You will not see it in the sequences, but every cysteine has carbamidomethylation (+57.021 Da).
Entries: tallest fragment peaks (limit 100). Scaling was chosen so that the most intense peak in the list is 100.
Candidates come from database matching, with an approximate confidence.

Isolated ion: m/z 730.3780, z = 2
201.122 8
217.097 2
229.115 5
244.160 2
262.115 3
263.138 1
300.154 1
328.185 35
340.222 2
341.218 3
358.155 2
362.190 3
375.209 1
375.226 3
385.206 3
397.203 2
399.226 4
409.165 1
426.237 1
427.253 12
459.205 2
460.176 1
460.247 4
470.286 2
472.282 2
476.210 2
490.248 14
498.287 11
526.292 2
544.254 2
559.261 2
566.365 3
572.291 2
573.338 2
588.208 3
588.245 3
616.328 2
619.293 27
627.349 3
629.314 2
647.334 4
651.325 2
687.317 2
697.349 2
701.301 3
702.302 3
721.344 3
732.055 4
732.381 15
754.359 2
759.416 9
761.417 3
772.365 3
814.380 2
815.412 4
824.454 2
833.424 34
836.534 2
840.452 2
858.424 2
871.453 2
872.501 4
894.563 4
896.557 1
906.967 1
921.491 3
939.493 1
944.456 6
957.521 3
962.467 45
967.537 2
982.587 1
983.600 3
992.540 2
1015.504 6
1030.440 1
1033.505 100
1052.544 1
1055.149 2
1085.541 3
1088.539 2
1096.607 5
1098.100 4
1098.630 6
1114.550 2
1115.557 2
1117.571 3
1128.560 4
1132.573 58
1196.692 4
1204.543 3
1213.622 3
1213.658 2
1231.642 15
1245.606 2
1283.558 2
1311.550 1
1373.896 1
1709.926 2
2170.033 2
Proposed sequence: DIVVAETLEDLDK
How sure: 99%
PTMs: none | Mass error: -2.7 ppm | Explained intensity: 69% | Cleavages seen: 9 of 12 | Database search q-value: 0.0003 | Organism: Mus musculus | Stretches of unproven order: D1-I2, L11-K13
Ion assignments: 375.23 y3+, 490.25 y4+, 619.29 y5+, 732.38 y6+, 833.42 y7+, 962.47 y8+, 1033.51 y9+, 1132.57 y10+, 1231.64 y11+, 616.33 y11++, 229.12 b2+, 328.19 b3+, 427.25 b4+, 498.29 b5+, 1085.54 b10+, 815.41 y7-H2O+, 944.46 y8-H2O+, 1015.50 y9-H2O+, 1114.55 y10-H2O+, 1115.56 y10-NH3+, 1213.62 y11-H2O+, 201.12 a2+, 300.15 int. VAE, 399.23 int. VVAE, 459.21 int. TLED

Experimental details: The material is from Mus musculus. Recorded for this sample: material: sperm from caudal epididymis; time: 8 weeks old; multiplexed genotypes: Tmem232 knockout and wild type. Protease for the digest: trypsin. What were the spectra measured on? timsTOF Pro. Fragments with a clear isotope pattern were recalculated as singly charged ions.